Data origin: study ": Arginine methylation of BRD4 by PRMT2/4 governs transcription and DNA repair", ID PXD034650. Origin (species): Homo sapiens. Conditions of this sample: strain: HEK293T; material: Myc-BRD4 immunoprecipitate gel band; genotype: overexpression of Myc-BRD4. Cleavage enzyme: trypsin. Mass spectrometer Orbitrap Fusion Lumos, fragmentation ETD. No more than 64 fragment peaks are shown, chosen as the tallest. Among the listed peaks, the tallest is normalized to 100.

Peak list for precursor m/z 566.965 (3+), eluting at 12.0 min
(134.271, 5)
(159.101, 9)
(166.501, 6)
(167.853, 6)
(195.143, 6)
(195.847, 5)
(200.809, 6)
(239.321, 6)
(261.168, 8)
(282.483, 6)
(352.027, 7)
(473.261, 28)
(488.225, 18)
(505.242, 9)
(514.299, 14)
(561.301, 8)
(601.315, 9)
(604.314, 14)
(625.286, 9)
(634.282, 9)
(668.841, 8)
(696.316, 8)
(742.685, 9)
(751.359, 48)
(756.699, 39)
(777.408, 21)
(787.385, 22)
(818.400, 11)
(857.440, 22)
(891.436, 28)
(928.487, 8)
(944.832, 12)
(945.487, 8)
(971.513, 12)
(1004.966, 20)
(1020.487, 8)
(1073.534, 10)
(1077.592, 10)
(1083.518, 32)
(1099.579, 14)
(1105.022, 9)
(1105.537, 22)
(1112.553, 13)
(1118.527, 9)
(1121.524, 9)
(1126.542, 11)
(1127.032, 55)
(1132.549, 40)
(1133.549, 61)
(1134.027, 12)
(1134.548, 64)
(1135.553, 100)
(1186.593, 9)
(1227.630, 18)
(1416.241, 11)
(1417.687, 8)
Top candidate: EAPAKLESQAGQQVSR
Confidence: good
Could also be: none
Elemental formula: C70H119N23O26
Calculated mass: 1697.8697 Da
Intensity explained: 16%
Protein match: Tuberin (TSC2, P49815)
Protein positions: 1107-1122
Species: Homo sapiens
Measured neutral mass: 1697.873 Da
Order not fixed by the main ion series: A2-K5, L6-S8, A10-G11, Q13-S15
Peak assignments:
- 159.101: z1
- 473.261: z4
- 514.299: c5
- 601.315: z5
- 777.408: z15(2+)
- 857.440: z8
- 971.513: c9
- 1099.579: c11
- 1186.593: z11
- 1227.630: c12